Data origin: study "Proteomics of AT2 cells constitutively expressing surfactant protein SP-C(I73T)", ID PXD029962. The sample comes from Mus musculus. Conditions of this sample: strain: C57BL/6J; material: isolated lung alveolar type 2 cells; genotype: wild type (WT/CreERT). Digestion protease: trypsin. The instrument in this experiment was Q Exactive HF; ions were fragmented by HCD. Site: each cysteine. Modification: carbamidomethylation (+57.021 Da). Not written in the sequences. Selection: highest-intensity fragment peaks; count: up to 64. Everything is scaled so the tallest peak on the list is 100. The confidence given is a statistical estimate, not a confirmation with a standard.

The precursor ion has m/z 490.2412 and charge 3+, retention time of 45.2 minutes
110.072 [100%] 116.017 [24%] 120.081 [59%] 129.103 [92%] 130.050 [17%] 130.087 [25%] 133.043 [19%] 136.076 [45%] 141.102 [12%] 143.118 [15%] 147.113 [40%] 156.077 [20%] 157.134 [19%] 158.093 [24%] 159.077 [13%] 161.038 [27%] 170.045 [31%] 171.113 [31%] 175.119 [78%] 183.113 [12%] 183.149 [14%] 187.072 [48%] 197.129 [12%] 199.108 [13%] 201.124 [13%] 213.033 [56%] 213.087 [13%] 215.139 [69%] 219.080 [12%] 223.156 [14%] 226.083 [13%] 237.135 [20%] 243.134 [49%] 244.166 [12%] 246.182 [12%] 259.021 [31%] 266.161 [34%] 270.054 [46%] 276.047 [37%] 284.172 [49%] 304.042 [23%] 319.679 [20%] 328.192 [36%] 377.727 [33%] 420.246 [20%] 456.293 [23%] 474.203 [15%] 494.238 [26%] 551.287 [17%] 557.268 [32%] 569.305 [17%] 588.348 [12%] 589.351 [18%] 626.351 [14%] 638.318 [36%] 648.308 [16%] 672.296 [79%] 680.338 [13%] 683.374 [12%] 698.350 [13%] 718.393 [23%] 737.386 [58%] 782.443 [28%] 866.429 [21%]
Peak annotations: 110.072: imm(H); 129.103: y1-H2O; 672.296: b6; 284.172: y2; 147.113: y1; 266.161: y2-H2O; 557.268: b5; 130.087: y1-NH3; 569.305: y5; 698.350: y6; 680.338: y6-H2O
Top hit: DGLRDDVEDAVHK
Conf.: 0.99
Modifications: none; Theoretical neutral mass: 1467.6954 Da; Precursor mass error: +4.3 ppm; Bond coverage: 6 of 12; Neutral mass: 1467.702 Da; Order not shown by the fragments: D1-D5, D9-V11